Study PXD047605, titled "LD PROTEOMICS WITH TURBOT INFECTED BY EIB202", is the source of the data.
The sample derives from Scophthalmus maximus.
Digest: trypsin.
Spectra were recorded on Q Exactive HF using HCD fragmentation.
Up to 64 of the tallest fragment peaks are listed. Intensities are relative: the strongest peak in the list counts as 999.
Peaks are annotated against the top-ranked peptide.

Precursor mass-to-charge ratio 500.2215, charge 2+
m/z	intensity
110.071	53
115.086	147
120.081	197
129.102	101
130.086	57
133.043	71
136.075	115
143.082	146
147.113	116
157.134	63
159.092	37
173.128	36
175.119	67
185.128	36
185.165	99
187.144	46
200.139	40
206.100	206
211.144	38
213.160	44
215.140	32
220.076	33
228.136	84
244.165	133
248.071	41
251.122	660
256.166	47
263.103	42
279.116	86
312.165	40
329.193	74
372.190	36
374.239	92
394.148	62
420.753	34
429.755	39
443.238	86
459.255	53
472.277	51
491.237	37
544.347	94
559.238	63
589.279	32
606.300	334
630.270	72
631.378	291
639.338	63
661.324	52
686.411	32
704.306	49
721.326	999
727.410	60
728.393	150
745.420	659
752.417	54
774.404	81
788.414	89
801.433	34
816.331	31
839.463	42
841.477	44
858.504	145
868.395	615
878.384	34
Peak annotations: 175.119 [y1], 329.193 [y3], 443.238 [y4], 606.300 [y5], 721.326 [y6], 868.395 [y7], 279.116 [b2], 394.148 [b3], 312.165 [y3-17], 589.279 [y5-17], 704.306 [y6-17], 251.122 [a2], 263.103 [FD internal], 120.081 [immonium F], 136.075 [immonium Y]
Suggested sequence: MFDYNGPR, secure
Molecular formula: C44H62N12O13S
Error: +0.4 ppm
Precursor neutral mass: 998.428 Da
Likely interfering peptide: AAINSGINLK (2+), giving 143.082 [b2], 147.113 [y1], 256.166 [b3], 374.239 [y3], 544.347 [y5], 631.378 [y6], 745.420 [y7], 858.504 [y8]